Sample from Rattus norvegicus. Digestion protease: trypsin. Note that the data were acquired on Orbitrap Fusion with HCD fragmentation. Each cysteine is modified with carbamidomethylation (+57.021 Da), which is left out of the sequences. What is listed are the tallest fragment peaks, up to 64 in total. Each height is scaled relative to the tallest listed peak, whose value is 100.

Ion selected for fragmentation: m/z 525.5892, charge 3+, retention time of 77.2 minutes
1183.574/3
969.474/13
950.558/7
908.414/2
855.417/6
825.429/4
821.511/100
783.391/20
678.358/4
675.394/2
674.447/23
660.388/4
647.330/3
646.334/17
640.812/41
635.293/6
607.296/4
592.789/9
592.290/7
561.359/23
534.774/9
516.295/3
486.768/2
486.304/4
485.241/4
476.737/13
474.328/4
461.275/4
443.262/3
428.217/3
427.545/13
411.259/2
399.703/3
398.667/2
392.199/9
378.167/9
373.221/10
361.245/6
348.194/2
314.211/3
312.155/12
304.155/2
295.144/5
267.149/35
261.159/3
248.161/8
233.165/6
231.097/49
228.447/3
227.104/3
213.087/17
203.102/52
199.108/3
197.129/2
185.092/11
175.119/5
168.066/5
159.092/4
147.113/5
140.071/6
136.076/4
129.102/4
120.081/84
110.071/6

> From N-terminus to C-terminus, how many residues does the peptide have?
It has 12 residues.

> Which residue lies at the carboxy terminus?
R, that is, arginine.

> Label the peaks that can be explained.
120.081 = Imm-F | 640.812 = y(10)++ | 267.149 = a(2)+ | 783.391 = y(6)+ | 646.334 = y(5)+ | 969.474 = y(7)+ | 427.545 = y(10)+++ | 312.155 = int. PDV | 373.221 = y(3)+ | 392.199 = b(3)+ | 592.789 = y(9)++ 13C | 534.774 = y(8)++ | 592.290 = y(9)++ | 110.071 = Imm-H | 635.293 = int. PDVWH | 175.119 = y(1)+ | 295.144 = b(2)+ | 159.092 = Imm-W | 486.304 = y(4)+ | 485.241 = y(7)++ | 1183.574 = y(9)+

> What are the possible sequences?
- FFPDVWHCLPTR (very high, 99%)